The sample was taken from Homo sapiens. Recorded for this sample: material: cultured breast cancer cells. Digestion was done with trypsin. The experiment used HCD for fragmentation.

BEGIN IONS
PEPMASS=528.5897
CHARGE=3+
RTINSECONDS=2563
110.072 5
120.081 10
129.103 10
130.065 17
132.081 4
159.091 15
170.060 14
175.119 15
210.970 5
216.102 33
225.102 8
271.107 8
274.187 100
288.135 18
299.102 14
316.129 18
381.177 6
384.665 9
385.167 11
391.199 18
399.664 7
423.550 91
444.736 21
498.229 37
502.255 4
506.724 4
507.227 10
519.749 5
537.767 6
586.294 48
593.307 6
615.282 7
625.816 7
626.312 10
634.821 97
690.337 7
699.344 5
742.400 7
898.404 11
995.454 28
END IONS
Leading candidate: WEPPADTGGRQDVR (99%)
Modified residues: none
Monoisotopic mass: 1582.7488 Da
Error: -1.0 ppm
Matched intensity: 64%
Bonds covered: 8 of 13
Protein match: Ephrin type-A receptor 1 (EPHA1, P21709)
Residues: 352-365
Species: Homo sapiens
Precursor neutral mass: 1582.747 Da
Stretches of unproven order: T7-D12
Explained peaks: 159.09 imm W; 175.12 y1; 274.19 y2; 288.14 a2; 316.13 b2; 381.18 PPAD internal; 391.20 y11^3; 423.55 y12^3; 444.74 y8^2; 502.26 y9^2; 537.77 y10^2; 586.29 y11^2; 625.82 y12-18^2; 626.31 y12-17^2; 634.82 y12^2; 690.34 y13-18^2; 699.34 y13^2